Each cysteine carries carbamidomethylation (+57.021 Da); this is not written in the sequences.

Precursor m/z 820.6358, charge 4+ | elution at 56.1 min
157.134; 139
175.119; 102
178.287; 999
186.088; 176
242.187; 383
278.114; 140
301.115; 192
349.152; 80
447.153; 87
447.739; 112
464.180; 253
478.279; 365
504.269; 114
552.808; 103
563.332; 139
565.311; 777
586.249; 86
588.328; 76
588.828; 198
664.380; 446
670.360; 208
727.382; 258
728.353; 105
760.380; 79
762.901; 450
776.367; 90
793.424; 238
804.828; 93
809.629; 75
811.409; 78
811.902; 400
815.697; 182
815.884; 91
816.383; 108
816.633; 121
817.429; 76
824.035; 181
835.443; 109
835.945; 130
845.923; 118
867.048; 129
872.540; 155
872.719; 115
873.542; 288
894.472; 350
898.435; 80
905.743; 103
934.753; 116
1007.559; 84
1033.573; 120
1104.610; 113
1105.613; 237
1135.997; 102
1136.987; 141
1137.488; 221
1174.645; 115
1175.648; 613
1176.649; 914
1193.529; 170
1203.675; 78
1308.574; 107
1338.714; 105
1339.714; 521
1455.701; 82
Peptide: GDGEQVAGGETVANWDPHTMPVITEVSGFVR and an aluminium ion in place of three protons (+23.958 Da), position not fixed by the fragments [0.40]
Measured neutral mass: 3278.514 Da
Fragment annotation: y1 175.12, internal-AGG 186.09, y8^2 447.74, y4 478.28, y5 565.31, b6 586.25, y6 664.38, y7 793.42, p-17^4 816.38, p-17^4 isotope 816.63, y15^2 835.44, y15^2 isotope 835.95, y8 894.47, y9 1007.56, b22^2 1136.99, b22^2 isotope 1137.49, b23^2 1193.53, y11 1203.68, b25^2 1308.57

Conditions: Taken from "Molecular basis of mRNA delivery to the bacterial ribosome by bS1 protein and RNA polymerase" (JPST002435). The analysed material came from Escherichia coli. Experimental condition: fraction: peptide SEC fraction 5. The proteins had been digested by trypsin. Setup: Orbitrap Fusion Lumos, HCD.